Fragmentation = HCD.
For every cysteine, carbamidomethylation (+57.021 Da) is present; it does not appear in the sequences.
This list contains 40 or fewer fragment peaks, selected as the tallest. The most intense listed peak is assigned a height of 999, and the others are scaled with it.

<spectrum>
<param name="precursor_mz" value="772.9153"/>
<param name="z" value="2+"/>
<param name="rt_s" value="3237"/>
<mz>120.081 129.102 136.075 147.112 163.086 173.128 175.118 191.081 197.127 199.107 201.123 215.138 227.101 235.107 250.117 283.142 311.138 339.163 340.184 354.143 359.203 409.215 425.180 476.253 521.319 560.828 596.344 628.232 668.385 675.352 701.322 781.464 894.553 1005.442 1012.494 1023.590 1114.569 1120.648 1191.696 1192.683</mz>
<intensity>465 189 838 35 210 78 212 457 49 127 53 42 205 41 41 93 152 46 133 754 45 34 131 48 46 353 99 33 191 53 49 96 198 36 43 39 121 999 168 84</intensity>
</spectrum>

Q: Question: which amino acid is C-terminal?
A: Arginine, i.e. R.

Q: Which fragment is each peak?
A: 175.118 is y1, 521.319 is y4, 668.385 is y5, 781.464 is y6, 894.553 is y7, 1023.590 is y8, 1120.648 is y9, 560.828 is y9++, 596.344 is y10++, 191.081 is b1, 354.143 is b2, 425.180 is b3, 163.086 is a1, 199.107 is internal PE-CO, 227.101 is internal PE, 235.107 is internal YA, 340.184 is internal PEL, 120.081 is F immonium, 136.075 is Y immonium

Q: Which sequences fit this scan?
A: (carb)-FYAPELLFFAKR
Confidence in the match: 0.99